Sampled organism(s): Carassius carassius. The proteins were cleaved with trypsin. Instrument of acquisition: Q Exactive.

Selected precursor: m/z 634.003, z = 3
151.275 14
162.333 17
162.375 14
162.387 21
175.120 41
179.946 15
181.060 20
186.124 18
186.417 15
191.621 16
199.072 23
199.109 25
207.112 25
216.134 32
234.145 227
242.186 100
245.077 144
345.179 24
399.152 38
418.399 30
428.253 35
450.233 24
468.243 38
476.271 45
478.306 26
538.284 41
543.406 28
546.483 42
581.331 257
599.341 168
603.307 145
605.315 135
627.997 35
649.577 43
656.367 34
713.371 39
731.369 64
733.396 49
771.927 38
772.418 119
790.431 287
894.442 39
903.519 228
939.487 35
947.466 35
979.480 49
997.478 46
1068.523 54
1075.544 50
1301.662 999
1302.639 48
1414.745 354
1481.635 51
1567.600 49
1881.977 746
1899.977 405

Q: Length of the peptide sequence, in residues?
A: 17 residues.

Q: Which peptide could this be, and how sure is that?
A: EDLKLPEGDLGKEIESK
Confidence in the match: 99%

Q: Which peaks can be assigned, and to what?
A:
- 186.12: int(GK)
- 216.13: y2-H2O
- 234.15: y2
- 242.19: int(LK)
- 245.08: b2
- 345.18: y3-H2O
- 399.15: int(PEGD)
- 428.25: int(LGKE)
- 468.24: b4-H2O
- 476.27: y4
- 538.28: y10++
- 581.33: b5-H2O
- 599.34: b5
- 605.32: y5
- 628.00: parent-H2O+++
- 771.93: y14++
- 772.42: y7-H2O
- 790.43: y7
- 903.52: y8
- 979.48: b9-H2O
- 997.48: b9
- 1301.66: y12
- 1414.75: y13

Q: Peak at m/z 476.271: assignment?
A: m/z 476.271 is due to y4, that is, the last 4 residues (IESK), charge 1+.

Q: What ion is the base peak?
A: What appears at m/z 1301.662 is y12, namely the last 12 residues (PEGDLGKEIESK), charge 1+.